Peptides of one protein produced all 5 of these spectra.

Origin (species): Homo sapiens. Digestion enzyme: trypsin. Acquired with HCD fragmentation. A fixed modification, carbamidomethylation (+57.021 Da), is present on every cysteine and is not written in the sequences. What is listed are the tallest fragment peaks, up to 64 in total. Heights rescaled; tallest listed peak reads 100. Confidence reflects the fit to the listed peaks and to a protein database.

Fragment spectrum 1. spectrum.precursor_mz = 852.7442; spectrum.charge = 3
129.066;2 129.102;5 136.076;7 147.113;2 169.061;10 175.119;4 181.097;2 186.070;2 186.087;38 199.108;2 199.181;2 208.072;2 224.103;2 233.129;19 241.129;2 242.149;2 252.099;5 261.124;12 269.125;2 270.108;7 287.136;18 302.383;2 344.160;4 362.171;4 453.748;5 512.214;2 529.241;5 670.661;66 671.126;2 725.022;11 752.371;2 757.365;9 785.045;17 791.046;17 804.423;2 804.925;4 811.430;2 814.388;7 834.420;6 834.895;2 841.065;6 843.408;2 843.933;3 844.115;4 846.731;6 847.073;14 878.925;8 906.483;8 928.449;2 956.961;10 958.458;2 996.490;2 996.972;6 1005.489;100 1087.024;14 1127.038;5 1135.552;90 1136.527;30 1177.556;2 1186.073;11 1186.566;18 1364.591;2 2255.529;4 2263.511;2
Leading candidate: GQTPYPGVENSEIYDYLRQGNR [0.99]
Assigned peaks: 136.076 = Y immonium | 169.061 = b2-NH3 | 175.119 = y1 | 181.097 = internal TP-H2O | 186.087 = b2 | 199.108 = internal TP | 233.129 = internal PY-CO | 261.124 = internal PY | 269.125 = b3-H2O | 270.108 = b3-NH3 | 287.136 = b3 | 344.160 = internal TPY-H2O | 362.171 = internal TPY | 453.748 = y7 2+ | 529.241 = b5-H2O | 757.365 = y12 2+ | 791.046 = y20 3+ | 814.388 = y13 2+ | 846.731 = parent-H2O 3+ | 847.073 = parent-NH3 3+ | 878.925 = y14 2+ | 906.483 = y7 | 928.449 = y15 2+ | 956.961 = y16 2+ | 996.490 = y17-H2O 2+ | 996.972 = y17-NH3 2+ | 1005.489 = y17 2+ | 1087.024 = y18 2+ | 1127.038 = y19-NH3 2+ | 1135.552 = y19 2+ | 1177.556 = y20-NH3 2+ | 1186.073 = y20 2+ | 1186.566 = y20 2+ M+1

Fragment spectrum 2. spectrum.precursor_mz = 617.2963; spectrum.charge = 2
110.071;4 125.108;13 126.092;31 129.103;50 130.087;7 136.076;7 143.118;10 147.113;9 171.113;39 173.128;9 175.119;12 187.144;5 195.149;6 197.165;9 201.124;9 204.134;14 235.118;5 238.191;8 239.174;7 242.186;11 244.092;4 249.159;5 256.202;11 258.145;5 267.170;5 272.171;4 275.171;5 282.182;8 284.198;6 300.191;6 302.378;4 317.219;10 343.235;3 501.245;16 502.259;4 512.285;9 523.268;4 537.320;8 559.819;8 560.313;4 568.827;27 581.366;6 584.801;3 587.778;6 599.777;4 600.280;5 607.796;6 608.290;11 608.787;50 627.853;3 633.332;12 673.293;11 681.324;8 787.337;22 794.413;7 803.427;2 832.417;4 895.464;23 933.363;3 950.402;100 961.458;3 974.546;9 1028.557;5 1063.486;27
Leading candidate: (ac)-KIYNGDYYR [0.99]
Assigned peaks: 136.076 = Y immonium | 143.118 = a1 | 171.113 = b1 | 175.119 = y1 | 256.202 = a2 | 267.170 = b2-NH3 | 284.198 = b2 | 501.245 = y3 | 608.290 = parent-H2O 2+ | 608.787 = parent-NH3 2+ | 673.293 = y5 | 787.337 = y6 | 950.402 = y7 | 1063.486 = y8

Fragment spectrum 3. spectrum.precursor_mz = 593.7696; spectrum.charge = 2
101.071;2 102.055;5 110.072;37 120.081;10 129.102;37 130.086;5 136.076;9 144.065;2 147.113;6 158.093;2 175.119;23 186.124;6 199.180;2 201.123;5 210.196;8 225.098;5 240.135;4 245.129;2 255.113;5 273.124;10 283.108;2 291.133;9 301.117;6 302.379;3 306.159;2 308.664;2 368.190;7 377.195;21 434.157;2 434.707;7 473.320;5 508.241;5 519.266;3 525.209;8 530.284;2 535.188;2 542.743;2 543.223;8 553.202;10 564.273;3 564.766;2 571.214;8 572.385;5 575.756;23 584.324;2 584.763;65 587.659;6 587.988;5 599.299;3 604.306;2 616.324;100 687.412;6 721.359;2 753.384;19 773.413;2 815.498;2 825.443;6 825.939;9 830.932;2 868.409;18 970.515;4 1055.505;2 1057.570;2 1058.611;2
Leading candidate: (ac)-EFDHPNVMR [0.99]
Assigned peaks: 102.055 = E immonium | 110.072 = H immonium | 120.081 = F immonium | 144.065 = a1 | 158.093 = y1-NH3 | 175.119 = y1 | 291.133 = a2 | 301.117 = b2-H2O | 306.159 = y2 | 308.664 = y5 2+ | 377.195 = y6 2+ | 434.157 = b3 | 434.707 = y7 2+ | 508.241 = y8 2+ | 519.266 = y4 | 543.223 = a4 | 553.202 = b4-H2O | 571.214 = b4 | 584.763 = parent-H2O 2+ | 599.299 = y5-NH3 | 616.324 = y5 | 753.384 = y6 | 868.409 = y7

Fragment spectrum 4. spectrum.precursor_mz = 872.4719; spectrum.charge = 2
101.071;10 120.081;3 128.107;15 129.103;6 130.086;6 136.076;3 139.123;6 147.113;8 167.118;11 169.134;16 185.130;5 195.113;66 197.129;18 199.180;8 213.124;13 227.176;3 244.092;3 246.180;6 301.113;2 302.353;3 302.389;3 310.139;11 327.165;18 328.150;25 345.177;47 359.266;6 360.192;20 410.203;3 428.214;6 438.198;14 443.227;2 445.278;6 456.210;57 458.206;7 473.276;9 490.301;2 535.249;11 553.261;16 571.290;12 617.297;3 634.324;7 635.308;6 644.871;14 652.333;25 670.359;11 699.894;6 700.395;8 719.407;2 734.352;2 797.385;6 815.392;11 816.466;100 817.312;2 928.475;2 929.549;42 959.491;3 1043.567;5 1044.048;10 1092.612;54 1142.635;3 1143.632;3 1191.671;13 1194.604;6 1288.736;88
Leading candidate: (ac)-LGDQPVYLPTQMLVK [0.99]
Assigned peaks: 101.071 = Q immonium | 128.107 = a1 | 129.103 = y1-H2O | 130.086 = y1-NH3 | 136.076 = Y immonium | 147.113 = y1 | 169.134 = internal PV-CO | 185.130 = a2 | 195.113 = b2-H2O | 197.129 = internal PV | 213.124 = b2 | 244.092 = internal DQ | 246.180 = y2 | 301.113 = internal GDQ | 310.139 = b3-H2O | 327.165 = internal PTQ | 328.150 = b3 | 359.266 = y3 | 360.192 = internal PVY | 428.214 = a4 | 438.198 = b4-H2O | 456.210 = b4 | 458.206 = internal PTQM | 473.276 = y4-NH3 | 490.301 = y4 | 535.249 = b5-H2O | 553.261 = b5 | 571.290 = internal PTQML | 634.324 = b6-H2O | 635.308 = b6-NH3 | 644.871 = y11 2+ | 652.333 = b6 | 670.359 = internal PTQMLV | 699.894 = y12-H2O 2+ | 700.395 = y12-H2O 2+ M+1 | 719.407 = y6 | 797.385 = b7-H2O | 815.392 = b7 | 816.466 = y7 | 928.475 = b8 | 929.549 = y8 | 1092.612 = y9 | 1191.671 = y10 | 1288.736 = y11

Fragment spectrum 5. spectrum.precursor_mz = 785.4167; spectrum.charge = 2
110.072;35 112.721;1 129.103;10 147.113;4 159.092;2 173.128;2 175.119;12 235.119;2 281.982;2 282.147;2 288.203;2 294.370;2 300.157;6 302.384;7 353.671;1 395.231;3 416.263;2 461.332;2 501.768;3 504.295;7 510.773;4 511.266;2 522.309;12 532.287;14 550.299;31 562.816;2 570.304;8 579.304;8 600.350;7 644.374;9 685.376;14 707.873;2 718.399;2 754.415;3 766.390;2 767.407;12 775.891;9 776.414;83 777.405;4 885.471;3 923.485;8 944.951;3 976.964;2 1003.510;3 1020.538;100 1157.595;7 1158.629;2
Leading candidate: (ac)-LGSLHPHTPYHIR [0.99]
Assigned peaks: 110.072 = H immonium | 175.119 = y1 | 235.119 = internal HP | 282.147 = b3-H2O | 288.203 = y2 | 300.157 = b3 | 395.231 = b4-H2O | 501.768 = y8-H2O 2+ | 510.773 = y8 2+ | 511.266 = internal PYHI | 532.287 = b5-H2O | 550.299 = b5 | 570.304 = y9-H2O 2+ | 579.304 = y9 2+ | 685.376 = y5 | 707.873 = y12 2+ | 776.414 = parent-H2O 2+ | 923.485 = y7 | 1003.510 = y8-NH3 | 1020.538 = y8 | 1157.595 = y9

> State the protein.
Tyrosine-protein kinase receptor UFO (AXL, P30530).

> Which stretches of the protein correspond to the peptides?
LGSLHPHTPYHIR (296-308), EFDHPNVMR (591-599), LGDQPVYLPTQMLVK (637-651), KIYNGDYYR (696-704), GQTPYPGVENSEIYDYLRQGNR (746-767).

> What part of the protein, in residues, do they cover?
8%, that is 68 of 894 residues.